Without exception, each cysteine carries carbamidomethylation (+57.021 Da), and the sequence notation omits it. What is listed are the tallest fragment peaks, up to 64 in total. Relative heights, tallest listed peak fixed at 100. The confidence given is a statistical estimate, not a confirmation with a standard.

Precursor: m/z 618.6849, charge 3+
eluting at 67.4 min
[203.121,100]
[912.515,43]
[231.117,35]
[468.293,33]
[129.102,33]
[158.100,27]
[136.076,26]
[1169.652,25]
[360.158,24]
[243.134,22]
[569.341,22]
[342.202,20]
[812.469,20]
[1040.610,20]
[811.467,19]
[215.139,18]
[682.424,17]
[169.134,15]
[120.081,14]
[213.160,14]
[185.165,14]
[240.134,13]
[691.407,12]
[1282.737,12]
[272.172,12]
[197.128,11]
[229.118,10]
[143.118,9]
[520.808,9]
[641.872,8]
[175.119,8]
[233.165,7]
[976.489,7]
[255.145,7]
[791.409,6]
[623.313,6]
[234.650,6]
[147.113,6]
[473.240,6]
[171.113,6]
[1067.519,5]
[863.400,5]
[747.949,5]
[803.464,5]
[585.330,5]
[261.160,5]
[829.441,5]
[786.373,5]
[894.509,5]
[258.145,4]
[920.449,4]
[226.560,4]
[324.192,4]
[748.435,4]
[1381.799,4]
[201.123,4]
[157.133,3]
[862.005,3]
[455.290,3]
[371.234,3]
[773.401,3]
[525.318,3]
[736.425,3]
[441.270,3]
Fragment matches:
* 175.119 = y1 +R
* 272.172 = y2 +P
* 468.293 = y4 +PV
* 234.650 = y4(2+)
* 569.341 = y5 +T
* 682.424 = y6 +I
* 811.467 = y7 +E
* 912.515 = y8 +T
* 1040.610 = y9 +K
* 520.808 = y9(2+)
* 1169.652 = y10 +E
* 585.330 = y10(2+)
* 1282.737 = y11 +I
* 641.872 = y11(2+)
* 1381.799 = y12 +V
* 691.407 = y12(2+)
* 747.949 = y13(2+) +I
* 812.469 = y14(2+) +E
* 862.005 = y15(2+) +V
* 231.117 = b2 +MV
* 360.158 = b3 +E
* 473.240 = b4 +I
* 255.145 = y2-NH3
* 894.509 = y8-H2O
* 803.464 = y14-H2O(2+)
* 203.121 = a2
* 169.134 = internal PV-CO
* 185.165 = internal IV-CO
* 197.128 = internal PV
* 201.123 = internal VE-CO
* 213.160 = internal IV
* 215.139 = internal IT
* 229.118 = internal VE
* 240.134 = internal EK-H2O
* 243.134 = internal EI
* 258.145 = internal EK
* 324.192 = internal VEI-H2O
* 342.202 = internal VEI
* 441.270 = internal VEIV
* 455.290 = internal EIVI
Peptide candidates:
1) MVEIVIEKTEITPVPR (very strong)
Modified residues: none; Elemental formula: C83H144N20O25S; Calculated monoisotopic mass: 1853.0332 Da; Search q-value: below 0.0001; From protein: Chemotaxis signal transduction protein (Ferpe_0478, H9UAS4); Location: 34-49; Specificity: one end was not made by the enzyme

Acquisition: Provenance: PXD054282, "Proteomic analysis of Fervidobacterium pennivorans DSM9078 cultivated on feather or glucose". Species of origin: Fervidobacterium pennivorans DSM 9078. The sample: strain: DSM 9078; genome: CP003260. Digestion was done with trypsin. The experiment used Orbitrap Exploris 480 as its mass spectrometer.